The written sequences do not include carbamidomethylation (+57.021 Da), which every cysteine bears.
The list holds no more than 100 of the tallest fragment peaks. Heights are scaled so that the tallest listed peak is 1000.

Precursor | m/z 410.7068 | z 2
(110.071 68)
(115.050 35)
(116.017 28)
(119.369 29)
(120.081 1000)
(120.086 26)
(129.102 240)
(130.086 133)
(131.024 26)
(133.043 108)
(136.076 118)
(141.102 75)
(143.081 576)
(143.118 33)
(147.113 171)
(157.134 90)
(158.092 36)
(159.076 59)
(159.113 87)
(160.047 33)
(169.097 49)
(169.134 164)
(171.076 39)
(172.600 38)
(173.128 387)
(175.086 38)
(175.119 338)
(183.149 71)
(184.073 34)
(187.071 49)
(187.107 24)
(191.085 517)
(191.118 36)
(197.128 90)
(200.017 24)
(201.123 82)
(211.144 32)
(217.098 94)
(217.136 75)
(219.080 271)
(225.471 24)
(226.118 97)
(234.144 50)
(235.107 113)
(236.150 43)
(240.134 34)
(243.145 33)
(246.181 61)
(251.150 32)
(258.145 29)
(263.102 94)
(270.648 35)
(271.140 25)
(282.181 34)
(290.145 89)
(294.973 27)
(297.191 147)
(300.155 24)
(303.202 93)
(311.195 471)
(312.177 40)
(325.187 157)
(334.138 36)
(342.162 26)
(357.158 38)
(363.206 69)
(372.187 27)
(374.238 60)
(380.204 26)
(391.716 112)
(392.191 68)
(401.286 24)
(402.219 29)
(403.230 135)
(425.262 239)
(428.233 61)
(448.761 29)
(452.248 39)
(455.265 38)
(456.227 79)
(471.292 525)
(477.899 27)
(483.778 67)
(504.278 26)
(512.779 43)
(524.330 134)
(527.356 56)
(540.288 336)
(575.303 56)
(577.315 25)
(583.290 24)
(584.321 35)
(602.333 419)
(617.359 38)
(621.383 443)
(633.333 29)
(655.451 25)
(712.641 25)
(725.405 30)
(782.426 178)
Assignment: SMMPAGVK, 99%
PTMs: none
Molecular formula: C34H61N9O10S2
Calculated monoisotopic mass: 819.3983 Da
Backbone bonds with an ion: 6 of 7
Protein match: rRNA-processing protein (A0A0F7SIV9)
Protein positions: 47-54
Organism: Phaffia rhodozyma
Order taken from the database: S1-M2
Identified fragments: y1-H2O+ = 129.102 | y1-NH3+ = 130.086 | y1+ = 147.113 | a2+ = 191.085 | b2+ = 219.080 | PAG internal = 226.118 | y5++ = 236.150 | y2+ = 246.181 | y3+ = 303.202 | PAGV internal = 325.187 | MPAG internal = 357.158 | y4+ = 374.238 | y5+ = 471.292 | y6+ = 602.333

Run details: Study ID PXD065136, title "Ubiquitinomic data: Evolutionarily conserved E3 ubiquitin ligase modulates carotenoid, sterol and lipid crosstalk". The sample derives from Phaffia rhodozyma. Experimental condition: strain: CBS 6938; material: cells; time: 12 h culture; extract: K-ε-GG ubiquitin remnant peptide enrichment. Peptides were generated by digestion with trypsin. Spectra from Q Exactive HF-X, fragmentation method HCD.